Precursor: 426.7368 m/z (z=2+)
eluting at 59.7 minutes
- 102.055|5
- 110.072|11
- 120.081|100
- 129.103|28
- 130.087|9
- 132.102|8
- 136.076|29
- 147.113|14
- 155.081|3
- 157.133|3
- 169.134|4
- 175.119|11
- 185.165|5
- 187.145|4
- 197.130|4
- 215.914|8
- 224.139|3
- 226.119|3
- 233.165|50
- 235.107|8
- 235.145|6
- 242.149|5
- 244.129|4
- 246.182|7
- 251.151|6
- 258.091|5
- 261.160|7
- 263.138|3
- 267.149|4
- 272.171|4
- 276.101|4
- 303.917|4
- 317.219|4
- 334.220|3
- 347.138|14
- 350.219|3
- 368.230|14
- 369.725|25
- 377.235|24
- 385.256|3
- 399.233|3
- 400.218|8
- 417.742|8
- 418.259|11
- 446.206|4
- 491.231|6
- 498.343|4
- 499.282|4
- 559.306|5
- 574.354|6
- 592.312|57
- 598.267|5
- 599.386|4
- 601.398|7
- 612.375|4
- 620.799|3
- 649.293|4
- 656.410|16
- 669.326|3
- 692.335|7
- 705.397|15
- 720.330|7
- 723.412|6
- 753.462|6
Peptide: FLGSMAVK - 99%
Elemental formula: C39H65N9O10S; Theoretical neutral mass: 851.4575 Da; Error: +1.8 ppm; Bond coverage: 5 of 7; Protein: DCC-interacting protein 13-beta (Appl2, Q8K3G9); Organism: Mus musculus; Measured neutral mass: 851.459 Da; Order taken from the database: G3-M5
Annotated peaks: 120.081 (imm. F) | 129.103 (y1-H2O) | 130.087 (y1-NH3) | 147.113 (y1) | 233.165 (a2) | 246.182 (y2) | 258.091 (GSM-H2O internal) | 261.160 (b2) | 276.101 (GSM internal) | 317.219 (y3) | 347.138 (GSMA internal) | 592.312 (y6) | 705.397 (y7)

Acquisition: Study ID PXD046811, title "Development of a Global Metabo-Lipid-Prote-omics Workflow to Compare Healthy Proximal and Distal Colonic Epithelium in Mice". Source species: Mus musculus. Experimental condition: genotype: wild type; health: healthy. Peptides were produced with trypsin as the protease. How were the spectra acquired? On Q Exactive HF-X, using HCD.